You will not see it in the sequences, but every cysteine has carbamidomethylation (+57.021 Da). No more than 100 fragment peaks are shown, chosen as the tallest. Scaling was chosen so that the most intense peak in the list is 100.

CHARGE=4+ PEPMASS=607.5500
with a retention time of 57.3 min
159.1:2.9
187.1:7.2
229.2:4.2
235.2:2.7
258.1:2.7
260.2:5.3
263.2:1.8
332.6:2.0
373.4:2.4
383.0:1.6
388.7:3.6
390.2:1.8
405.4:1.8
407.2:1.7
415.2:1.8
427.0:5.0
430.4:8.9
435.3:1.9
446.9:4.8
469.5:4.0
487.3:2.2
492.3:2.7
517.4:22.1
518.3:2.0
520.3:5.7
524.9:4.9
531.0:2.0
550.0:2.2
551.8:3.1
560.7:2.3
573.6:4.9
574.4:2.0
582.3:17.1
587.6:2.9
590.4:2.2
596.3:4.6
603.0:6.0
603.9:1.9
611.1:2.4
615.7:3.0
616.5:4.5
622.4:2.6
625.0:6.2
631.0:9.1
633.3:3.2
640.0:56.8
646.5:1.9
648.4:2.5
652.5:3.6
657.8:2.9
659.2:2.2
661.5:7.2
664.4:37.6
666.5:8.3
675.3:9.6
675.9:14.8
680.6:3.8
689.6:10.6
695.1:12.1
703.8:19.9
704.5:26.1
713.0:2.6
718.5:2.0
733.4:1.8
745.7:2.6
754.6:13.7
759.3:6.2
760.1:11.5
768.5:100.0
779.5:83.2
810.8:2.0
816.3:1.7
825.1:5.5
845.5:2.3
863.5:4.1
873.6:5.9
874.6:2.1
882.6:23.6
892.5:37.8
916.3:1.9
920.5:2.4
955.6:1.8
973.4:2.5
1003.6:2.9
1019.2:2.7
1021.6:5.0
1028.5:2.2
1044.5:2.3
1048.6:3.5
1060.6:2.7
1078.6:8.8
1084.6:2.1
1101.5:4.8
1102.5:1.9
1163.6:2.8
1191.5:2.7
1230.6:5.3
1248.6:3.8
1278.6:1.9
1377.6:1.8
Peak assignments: 159.1: b2, 260.2: y2, 373.4: y3, 430.4: y4, 517.4: y5, 518.3: y5 13C, 582.3: b11 2+, 590.4: b5, 631.0: b12-H2O 2+, 640.0: b12 2+, 664.4: y6, 666.5: b13-H2O 2+, 675.3: b13 2+, 695.1: b14-H2O 2+, 703.8: b14 2+, 754.6: y14 2+, 760.1: b15-NH3 2+, 768.5: b15 2+, 779.5: y7, 845.5: b8-H2O, 863.5: b8, 882.6: b17 2+, 892.5: y8, 920.5: b9, 1003.6: y9-H2O, 1021.6: y9, 1048.6: b10, 1060.6: y10-H2O, 1078.6: y10, 1084.6: b21 2+, 1163.6: b11, 1278.6: b12
Suggested sequence: SAFKRSGEGQDDAGELDFSGLLK, 0.99
Theoretical neutral mass: 2426.1714 Da; Matched intensity: 67%; Source protein: Myosin-binding protein C, slow-type isoform X1 (MYBPC1, A0A6J0U5T7); Neutral mass: 2426.171 Da

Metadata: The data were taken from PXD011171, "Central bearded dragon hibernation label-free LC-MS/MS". The analysed material came from Pogona vitticeps. The study profiles transcriptome and proteome changes across the hibernation season in a reptile, the central bearded dragon. Brain, heart and skeletal muscle were taken from three male animals per time point; proteomics compared late hibernation with 2 months post-arousal using label-free quantification. Proteins were proteolysed with trypsin. Instrument = Orbitrap Fusion Lumos. The fragment scans are low resolution (about ±0.5 m/z).